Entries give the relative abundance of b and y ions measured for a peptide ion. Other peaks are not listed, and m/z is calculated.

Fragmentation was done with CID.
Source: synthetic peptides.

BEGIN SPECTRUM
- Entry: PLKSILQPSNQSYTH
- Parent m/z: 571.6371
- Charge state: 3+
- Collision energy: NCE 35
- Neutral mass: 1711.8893
|| mass/charge || intensity || annotation ||
|| 170.123 || 1 || b3^2 ||
|| 211.144 || 23 || b2 ||
|| 254.114 || 1 || y4^2 ||
|| 257.124 || 29 || y2 ||
|| 270.181 || 3 || b5^2 ||
|| 318.143 || 9 || y5^2 ||
|| 326.723 || 23 || b6^2 ||
|| 339.239 || 36 || b3 ||
|| 375.164 || 19 || y6^2 ||
|| 390.753 || 232 || b7^2 ||
|| 418.680 || 9 || y7^2 ||
|| 420.188 || 50 || y3 ||
|| 426.271 || 16 || b4 ||
|| 439.279 || 46 || b8^2 ||
|| 467.207 || 999 || y8^2 ||
|| 482.795 || 87 || b9^2 ||
|| 507.220 || 144 || y4 ||
|| 531.236 || 95 || y9^2 ||
|| 539.355 || 79 || b5 ||
|| 539.816 || 79 || b10^2 ||
|| 587.778 || 9 || y10^2 ||
|| 603.846 || 47 || b11^2 ||
|| 635.278 || 77 || y5 ||
|| 644.320 || 4 || y11^2 ||
|| 647.362 || 21 || b12^2 ||
|| 652.439 || 169 || b6 ||
|| 687.836 || 18 || y12^2 ||
|| 728.893 || 19 || b13^2 ||
|| 749.321 || 190 || y6 ||
|| 751.884 || 212 || y13^2 ||
|| 779.417 || 39 || b14^2 ||
|| 780.498 || 626 || b7 ||
|| 808.426 || 65 || y14^2 ||
|| 836.353 || 90 || y7 ||
|| 877.551 || 2 || b8 ||
|| 933.406 || 835 || y8 ||
|| 964.583 || 12 || b9 ||
|| 1061.465 || 6 || y9 ||
|| 1078.625 || 7 || b10 ||
|| 1174.549 || 1 || y10 ||
|| 1206.684 || 1 || b11 ||
END SPECTRUM

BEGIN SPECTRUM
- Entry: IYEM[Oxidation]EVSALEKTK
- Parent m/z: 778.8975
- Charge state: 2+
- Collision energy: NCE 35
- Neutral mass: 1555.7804
|| mass/charge || intensity || annotation ||
|| 248.160 || 125 || y2 ||
|| 277.155 || 264 || b2 ||
|| 345.213 || 8 || y6^2 ||
|| 376.255 || 365 || y3 ||
|| 406.197 || 116 || b3 ||
|| 438.263 || 11 || y8^2 ||
|| 505.298 || 368 || y4 ||
|| 553.233 || 78 || b4 ||
|| 576.302 || 221 || y10^2 ||
|| 618.382 || 336 || y5 ||
|| 640.824 || 717 || y11^2 ||
|| 655.321 || 55 || b11^2 ||
|| 682.275 || 212 || b5 ||
|| 689.419 || 432 || y6 ||
|| 705.845 || 132 || b12^2 ||
|| 722.355 || 999 || y12^2 ||
|| 781.344 || 11 || b6 ||
|| 868.376 || 50 || b7 ||
|| 875.520 || 727 || y8 ||
|| 939.413 || 123 || b8 ||
|| 1004.562 || 505 || y9 ||
|| 1052.497 || 166 || b9 ||
|| 1151.598 || 353 || y10 ||
|| 1181.539 || 183 || b10 ||
|| 1280.640 || 330 || y11 ||
|| 1309.634 || 59 || b11 ||
|| 1410.682 || 134 || b12 ||
|| 1443.704 || 16 || y12 ||
END SPECTRUM

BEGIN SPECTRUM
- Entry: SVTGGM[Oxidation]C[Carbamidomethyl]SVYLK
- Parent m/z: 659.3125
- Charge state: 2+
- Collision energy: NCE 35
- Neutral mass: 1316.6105
|| mass/charge || intensity || annotation ||
|| 187.108 || 3 || b2 ||
|| 260.197 || 45 || y2 ||
|| 288.155 || 33 || b3 ||
|| 345.177 || 10 || b4 ||
|| 385.199 || 6 || y6^2 ||
|| 402.198 || 11 || b5 ||
|| 423.260 || 155 || y3 ||
|| 458.717 || 7 || y7^2 ||
|| 487.228 || 17 || y8^2 ||
|| 515.738 || 28 || y9^2 ||
|| 522.329 || 29 || y4 ||
|| 549.234 || 16 || b6 ||
|| 566.262 || 999 || y10^2 ||
|| 609.361 || 49 || y5 ||
|| 709.264 || 23 || b7 ||
|| 769.391 || 45 || y6 ||
|| 796.296 || 4 || b8 ||
|| 895.365 || 45 || b9 ||
|| 916.427 || 26 || y7 ||
|| 973.448 || 75 || y8 ||
|| 1030.470 || 177 || y9 ||
|| 1058.428 || 55 || b10 ||
|| 1131.517 || 157 || y10 ||
|| 1171.512 || 62 || b11 ||
END SPECTRUM

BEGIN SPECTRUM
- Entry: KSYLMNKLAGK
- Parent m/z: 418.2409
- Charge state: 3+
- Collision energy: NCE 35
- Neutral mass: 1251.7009
|| mass/charge || intensity || annotation ||
|| 138.089 || 1 || y3^2 ||
|| 147.113 || 35 || y1 ||
|| 190.102 || 1 || b3^2 ||
|| 194.631 || 29 || y4^2 ||
|| 204.134 || 52 || y2 ||
|| 216.134 || 9 || b2 ||
|| 258.679 || 26 || y5^2 ||
|| 275.171 || 112 || y3 ||
|| 312.165 || 4 || b5^2 ||
|| 315.700 || 36 || y6^2 ||
|| 369.186 || 3 || b6^2 ||
|| 379.198 || 15 || b3 ||
|| 381.221 || 34 || y7^2 ||
|| 388.255 || 225 || y4 ||
|| 433.234 || 4 || b7^2 ||
|| 437.763 || 81 || y8^2 ||
|| 489.776 || 48 || b8^2 ||
|| 492.282 || 87 || b4 ||
|| 516.350 || 75 || y5 ||
|| 519.294 || 150 || y9^2 ||
|| 525.294 || 34 || b9^2 ||
|| 562.810 || 999 || y10^2 ||
|| 623.322 || 41 || b5 ||
|| 630.393 || 80 || y6 ||
|| 737.365 || 15 || b6 ||
|| 761.434 || 44 || y7 ||
|| 865.460 || 11 || b7 ||
|| 874.518 || 22 || y8 ||
|| 978.544 || 3 || b8 ||
END SPECTRUM

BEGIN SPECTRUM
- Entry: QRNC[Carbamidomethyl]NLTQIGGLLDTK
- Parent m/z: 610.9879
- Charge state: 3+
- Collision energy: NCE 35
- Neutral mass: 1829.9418
|| mass/charge || intensity || annotation ||
|| 182.097 || 3 || y3^2 ||
|| 200.109 || 7 || b3^2 ||
|| 248.160 || 89 || y2 ||
|| 280.124 || 10 || b4^2 ||
|| 285.167 || 16 || b2 ||
|| 295.181 || 9 || y5^2 ||
|| 337.145 || 19 || b5^2 ||
|| 352.203 || 14 || y7^2 ||
|| 363.187 || 115 || y3 ||
|| 393.687 || 75 || b6^2 ||
|| 399.210 || 23 || b3 ||
|| 408.745 || 35 || y8^2 ||
|| 444.211 || 165 || b7^2 ||
|| 472.774 || 72 || y9^2 ||
|| 476.271 || 102 || y4 ||
|| 508.241 || 425 || b8^2 ||
|| 523.298 || 105 || y10^2 ||
|| 559.241 || 49 || b4 ||
|| 564.783 || 520 || b9^2 ||
|| 579.840 || 88 || y11^2 ||
|| 589.356 || 146 || y5 ||
|| 593.293 || 575 || b10^2 ||
|| 621.804 || 33 || b11^2 ||
|| 646.377 || 258 || y6 ||
|| 673.283 || 65 || b5 ||
|| 678.346 || 140 || b12^2 ||
|| 703.398 || 999 || y7 ||
|| 716.877 || 43 || y13^2 ||
|| 734.888 || 117 || b13^2 ||
|| 773.898 || 39 || y14^2 ||
|| 786.368 || 137 || b6 ||
|| 792.402 || 221 || b14^2 ||
|| 816.483 || 421 || y8 ||
|| 842.925 || 55 || b15^2 ||
|| 851.949 || 100 || y15^2 ||
|| 887.415 || 86 || b7 ||
|| 944.541 || 173 || y9 ||
|| 1015.474 || 36 || b8 ||
|| 1045.589 || 73 || y10 ||
|| 1128.558 || 3 || b9 ||
|| 1158.673 || 2 || y11 ||
|| 1185.579 || 1 || b10 ||
|| 1242.601 || 1 || b11 ||
|| 1272.716 || 1 || y12 ||
|| 1432.746 || 1 || y13 ||
END SPECTRUM

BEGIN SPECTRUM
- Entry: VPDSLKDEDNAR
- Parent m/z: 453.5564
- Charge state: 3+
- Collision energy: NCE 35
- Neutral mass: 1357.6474
|| mass/charge || intensity || annotation ||
|| 175.119 || 11 || y1 ||
|| 180.603 || 1 || y3^2 ||
|| 197.128 || 97 || b2 ||
|| 246.156 || 13 || y2 ||
|| 302.638 || 2 || y5^2 ||
|| 312.155 || 26 || b3 ||
|| 378.200 || 24 || b7^2 ||
|| 399.187 || 15 || b4 ||
|| 424.199 || 42 || y7^2 ||
|| 442.722 || 47 || b8^2 ||
|| 475.226 || 68 || y4 ||
|| 480.741 || 62 || y8^2 ||
|| 500.235 || 77 || b9^2 ||
|| 512.271 || 19 || b5 ||
|| 524.257 || 349 || y9^2 ||
|| 557.257 || 5 || b10^2 ||
|| 581.770 || 999 || y10^2 ||
|| 592.775 || 8 || b11^2 ||
|| 604.269 || 45 || y5 ||
|| 640.366 || 23 || b6 ||
|| 719.295 || 66 || y6 ||
|| 755.393 || 3 || b7 ||
|| 847.390 || 13 || y7 ||
|| 884.436 || 2 || b8 ||
|| 960.474 || 2 || y8 ||
|| 999.463 || 1 || b9 ||
|| 1047.506 || 2 || y9 ||
|| 1162.533 || 1 || y10 ||
END SPECTRUM

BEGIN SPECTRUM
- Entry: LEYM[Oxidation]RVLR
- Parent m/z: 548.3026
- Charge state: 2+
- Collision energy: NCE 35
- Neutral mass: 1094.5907
|| mass/charge || intensity || annotation ||
|| 175.119 || 162 || y1 ||
|| 243.134 || 108 || b2 ||
|| 272.190 || 8 || y4^2 ||
|| 288.203 || 62 || y2 ||
|| 355.171 || 2 || b5^2 ||
|| 387.271 || 72 || y3 ||
|| 404.705 || 22 || b6^2 ||
|| 406.197 || 22 || b3 ||
|| 427.239 || 999 || y6^2 ||
|| 461.247 || 36 || b7^2 ||
|| 491.761 || 41 || y7^2 ||
|| 543.373 || 2 || y4 ||
|| 553.233 || 3 || b4 ||
|| 690.408 || 12 || y5 ||
|| 709.334 || 30 || b5 ||
|| 808.402 || 62 || b6 ||
|| 853.471 || 26 || y6 ||
|| 921.486 || 359 || b7 ||
|| 982.514 || 1 || y7 ||
END SPECTRUM

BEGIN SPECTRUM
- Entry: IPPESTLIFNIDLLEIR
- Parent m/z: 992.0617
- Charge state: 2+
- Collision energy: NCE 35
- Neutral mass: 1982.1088
|| mass/charge || intensity || annotation ||
|| 288.203 || 24 || y2 ||
|| 417.246 || 33 || y3 ||
|| 437.239 || 11 || b4 ||
|| 524.271 || 25 || b5 ||
|| 530.330 || 35 || y4 ||
|| 623.364 || 10 || y10^2 ||
|| 625.319 || 34 || b6 ||
|| 643.414 || 107 || y5 ||
|| 730.430 || 20 || y12^2 ||
|| 738.403 || 159 || b7 ||
|| 758.441 || 123 || y6 ||
|| 838.467 || 10 || y14^2 ||
|| 851.487 || 220 || b8 ||
|| 871.525 || 35 || y7 ||
|| 886.993 || 75 || y15^2 ||
|| 935.520 || 999 || y16^2 ||
|| 985.568 || 81 || y8 ||
|| 998.556 || 5 || b9 ||
|| 1112.599 || 52 || b10 ||
|| 1132.636 || 305 || y9 ||
|| 1225.683 || 60 || b11 ||
|| 1245.720 || 203 || y10 ||
|| 1340.710 || 51 || b12 ||
|| 1358.804 || 44 || y11 ||
|| 1453.794 || 9 || b13 ||
|| 1459.852 || 34 || y12 ||
|| 1546.884 || 34 || y13 ||
|| 1566.878 || 24 || b14 ||
|| 1675.927 || 7 || y14 ||
|| 1695.920 || 23 || b15 ||
|| 1772.979 || 123 || y15 ||
|| 1809.004 || 9 || b16 ||
END SPECTRUM

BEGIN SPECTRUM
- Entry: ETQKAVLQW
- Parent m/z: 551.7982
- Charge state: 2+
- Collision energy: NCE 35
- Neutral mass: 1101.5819
|| mass/charge || intensity || annotation ||
|| 205.097 || 441 || y1 ||
|| 231.098 || 15 || b2 ||
|| 329.182 || 1 || b6^2 ||
|| 333.156 || 493 || y2 ||
|| 359.156 || 12 || b3 ||
|| 436.753 || 47 || y7^2 ||
|| 446.240 || 999 || y3 ||
|| 449.753 || 174 || b8^2 ||
|| 487.251 || 44 || b4 ||
|| 487.277 || 44 || y8^2 ||
|| 545.308 || 44 || y4 ||
|| 558.288 || 7 || b5 ||
|| 616.345 || 99 || y5 ||
|| 657.357 || 478 || b6 ||
|| 744.440 || 107 || y6 ||
|| 770.441 || 297 || b7 ||
|| 872.499 || 75 || y7 ||
|| 898.499 || 651 || b8 ||
|| 973.547 || 2 || y8 ||
END SPECTRUM

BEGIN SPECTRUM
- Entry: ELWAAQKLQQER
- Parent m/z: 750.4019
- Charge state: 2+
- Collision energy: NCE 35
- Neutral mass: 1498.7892
|| mass/charge || intensity || annotation ||
|| 243.134 || 18 || b2 ||
|| 304.162 || 61 || y2 ||
|| 401.233 || 20 || y6^2 ||
|| 414.224 || 29 || b7^2 ||
|| 429.213 || 128 || b3 ||
|| 432.220 || 181 || y3 ||
|| 465.262 || 23 || y7^2 ||
|| 500.250 || 144 || b4 ||
|| 500.780 || 125 || y8^2 ||
|| 536.299 || 204 || y9^2 ||
|| 560.279 || 442 || y4 ||
|| 571.287 || 126 || b5 ||
|| 629.339 || 999 || y10^2 ||
|| 673.363 || 755 || y5 ||
|| 685.881 || 290 || y11^2 ||
|| 699.346 || 113 || b6 ||
|| 801.458 || 616 || y6 ||
|| 827.441 || 44 || b7 ||
|| 929.516 || 664 || y7 ||
|| 940.525 || 226 || b8 ||
|| 1000.553 || 720 || y8 ||
|| 1068.584 || 91 || b9 ||
|| 1071.591 || 459 || y9 ||
|| 1196.642 || 54 || b10 ||
|| 1257.670 || 91 || y10 ||
|| 1325.685 || 78 || b11 ||
|| 1370.754 || 1 || y11 ||
END SPECTRUM

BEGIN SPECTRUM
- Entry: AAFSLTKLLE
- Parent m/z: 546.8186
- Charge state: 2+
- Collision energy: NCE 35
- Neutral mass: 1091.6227
|| mass/charge || intensity || annotation ||
|| 261.145 || 290 || y2 ||
|| 290.150 || 62 || b3 ||
|| 302.189 || 2 || y5^2 ||
|| 360.208 || 16 || b7^2 ||
|| 374.229 || 48 || y3 ||
|| 377.182 || 83 || b4 ||
|| 402.247 || 4 || y7^2 ||
|| 416.750 || 102 || b8^2 ||
|| 473.292 || 400 || b9^2 ||
|| 475.781 || 494 || y8^2 ||
|| 490.266 || 227 || b5 ||
|| 502.324 || 220 || y4 ||
|| 511.300 || 16 || y9^2 ||
|| 591.314 || 114 || b6 ||
|| 603.371 || 597 || y5 ||
|| 716.455 || 182 || y6 ||
|| 719.409 || 111 || b7 ||
|| 803.487 || 242 || y7 ||
|| 832.493 || 763 || b8 ||
|| 945.577 || 999 || b9 ||
|| 950.556 || 98 || y8 ||
|| 1021.593 || 1 || y9 ||
END SPECTRUM

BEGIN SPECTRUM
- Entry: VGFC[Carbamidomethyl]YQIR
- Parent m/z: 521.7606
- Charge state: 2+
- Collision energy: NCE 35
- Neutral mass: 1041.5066
|| mass/charge || intensity || annotation ||
|| 157.097 || 10 || b2 ||
|| 175.119 || 77 || y1 ||
|| 288.203 || 115 || y2 ||
|| 290.166 || 4 || y4^2 ||
|| 304.166 || 64 || b3 ||
|| 370.181 || 62 || y5^2 ||
|| 416.262 || 155 || y3 ||
|| 443.716 || 999 || y6^2 ||
|| 464.196 || 126 || b4 ||
|| 472.226 || 138 || y7^2 ||
|| 579.325 || 458 || y4 ||
|| 627.260 || 49 || b5 ||
|| 739.356 || 525 || y5 ||
|| 755.318 || 65 || b6 ||
|| 868.402 || 92 || b7 ||
|| 886.424 || 140 || y6 ||
|| 943.445 || 244 || y7 ||
END SPECTRUM

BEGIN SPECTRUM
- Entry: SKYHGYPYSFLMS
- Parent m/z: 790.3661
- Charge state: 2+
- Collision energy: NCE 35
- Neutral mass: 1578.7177
|| mass/charge || intensity || annotation ||
|| 237.090 || 21 || y2 ||
|| 350.174 || 13 || y3 ||
|| 379.198 || 11 || b3 ||
|| 417.201 || 5 || b7^2 ||
|| 497.243 || 17 || y4 ||
|| 498.732 || 18 || b8^2 ||
|| 516.257 || 73 || b4 ||
|| 542.248 || 10 || b9^2 ||
|| 573.278 || 33 || b5 ||
|| 584.275 || 25 || y5 ||
|| 601.271 || 17 || y10^2 ||
|| 615.783 || 101 || b10^2 ||
|| 672.325 || 844 || b11^2 ||
|| 682.803 || 34 || y11^2 ||
|| 736.341 || 370 || b6 ||
|| 737.845 || 999 || b12^2 ||
|| 746.850 || 66 || y12^2 ||
|| 747.338 || 37 || y6 ||
|| 833.394 || 20 || b7 ||
|| 844.391 || 247 || y7 ||
|| 996.457 || 75 || b8 ||
|| 1007.454 || 29 || y8 ||
|| 1064.476 || 56 || y9 ||
|| 1083.489 || 64 || b9 ||
|| 1201.535 || 21 || y10 ||
|| 1230.558 || 111 || b10 ||
|| 1343.642 || 149 || b11 ||
|| 1364.598 || 21 || y11 ||
|| 1474.682 || 4 || b12 ||
END SPECTRUM